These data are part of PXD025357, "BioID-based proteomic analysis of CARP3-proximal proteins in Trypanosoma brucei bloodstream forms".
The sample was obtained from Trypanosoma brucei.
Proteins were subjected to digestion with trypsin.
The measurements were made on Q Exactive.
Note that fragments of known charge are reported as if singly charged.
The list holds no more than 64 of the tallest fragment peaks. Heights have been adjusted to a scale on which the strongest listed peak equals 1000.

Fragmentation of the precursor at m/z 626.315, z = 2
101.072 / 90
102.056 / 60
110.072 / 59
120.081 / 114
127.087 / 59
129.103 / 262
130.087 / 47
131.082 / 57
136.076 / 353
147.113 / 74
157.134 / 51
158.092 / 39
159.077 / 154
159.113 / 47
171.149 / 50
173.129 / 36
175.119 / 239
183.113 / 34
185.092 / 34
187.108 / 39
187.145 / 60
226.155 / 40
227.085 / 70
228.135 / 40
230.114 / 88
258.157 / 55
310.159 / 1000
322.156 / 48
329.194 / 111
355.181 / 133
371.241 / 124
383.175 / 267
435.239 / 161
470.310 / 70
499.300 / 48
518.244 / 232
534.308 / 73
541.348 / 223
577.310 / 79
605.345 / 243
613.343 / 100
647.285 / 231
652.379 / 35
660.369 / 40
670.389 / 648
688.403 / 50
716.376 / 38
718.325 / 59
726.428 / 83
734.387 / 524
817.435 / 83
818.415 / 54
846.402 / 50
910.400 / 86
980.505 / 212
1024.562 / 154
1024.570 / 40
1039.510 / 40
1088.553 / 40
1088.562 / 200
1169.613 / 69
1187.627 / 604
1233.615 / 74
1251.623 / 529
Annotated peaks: 670.39 = y6-CH4SO; 1251.62 = prec; 734.39 = y6; 136.08 = Y immonium; 605.35 = y5; 175.12 = y1; 518.24 = b2; 647.29 = b3; 541.35 = y5-CH4SO; 1088.56 = y7; 435.24 = y3; 1024.56 = y7-CH4SO; 371.24 = y3-CH4SO; 534.31 = y4; 470.31 = y4-CH4SO; 102.06 = E immonium; 718.33 = b4; 258.16 = y2-CH4SO; 322.16 = y2; 158.09 = y1-NH3; 716.38 = y6-H2O
ID: YK[Biotin]EAVLM[Oxidation]R (90%)
Calculated mass: 1250.6151 Da
Share of listed intensity explained: 47%
Bonds covered: 7 of 7
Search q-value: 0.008
Taxon: Trypanosoma brucei